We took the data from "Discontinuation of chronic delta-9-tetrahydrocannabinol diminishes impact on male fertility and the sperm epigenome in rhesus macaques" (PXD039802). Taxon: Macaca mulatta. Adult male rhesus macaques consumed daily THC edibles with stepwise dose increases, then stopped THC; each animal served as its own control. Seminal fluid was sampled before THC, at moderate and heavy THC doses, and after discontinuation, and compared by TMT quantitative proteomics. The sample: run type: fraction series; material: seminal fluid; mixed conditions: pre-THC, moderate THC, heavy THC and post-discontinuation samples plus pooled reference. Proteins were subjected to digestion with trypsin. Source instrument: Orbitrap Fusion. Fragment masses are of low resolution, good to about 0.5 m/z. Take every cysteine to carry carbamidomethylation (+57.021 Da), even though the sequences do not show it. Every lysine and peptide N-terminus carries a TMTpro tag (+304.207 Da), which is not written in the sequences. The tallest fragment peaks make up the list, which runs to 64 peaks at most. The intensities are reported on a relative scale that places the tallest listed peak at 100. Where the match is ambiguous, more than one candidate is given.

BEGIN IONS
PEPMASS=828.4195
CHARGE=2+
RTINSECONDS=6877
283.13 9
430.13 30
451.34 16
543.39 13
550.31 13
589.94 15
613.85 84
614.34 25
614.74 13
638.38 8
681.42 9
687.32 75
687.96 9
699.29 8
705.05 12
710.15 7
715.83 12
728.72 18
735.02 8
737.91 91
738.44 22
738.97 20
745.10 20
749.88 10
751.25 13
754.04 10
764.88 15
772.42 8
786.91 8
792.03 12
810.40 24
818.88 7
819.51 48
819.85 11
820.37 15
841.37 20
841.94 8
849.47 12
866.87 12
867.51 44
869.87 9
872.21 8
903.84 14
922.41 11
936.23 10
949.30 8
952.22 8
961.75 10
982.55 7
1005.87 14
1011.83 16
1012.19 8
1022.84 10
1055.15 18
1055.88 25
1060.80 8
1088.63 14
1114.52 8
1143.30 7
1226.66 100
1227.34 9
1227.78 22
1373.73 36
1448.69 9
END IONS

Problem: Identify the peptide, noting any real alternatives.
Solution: LGYTQDMIFTY
Confidence: high, 99%

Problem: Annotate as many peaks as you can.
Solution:
283.13	y2
430.13	y3
543.39	y4
638.38	b3
819.51	precursor-H2O^2
849.47	b5-H2O
867.51	b5
982.55	b6
1226.66	b8
1373.73	b9

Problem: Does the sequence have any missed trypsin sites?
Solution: No, none.

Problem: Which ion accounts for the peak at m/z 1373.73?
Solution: Peak at m/z 1373.73, assigned b9: the first 9 residues (LGYTQDMIF), charge 1+.

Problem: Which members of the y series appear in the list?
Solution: y2, y3 and y4.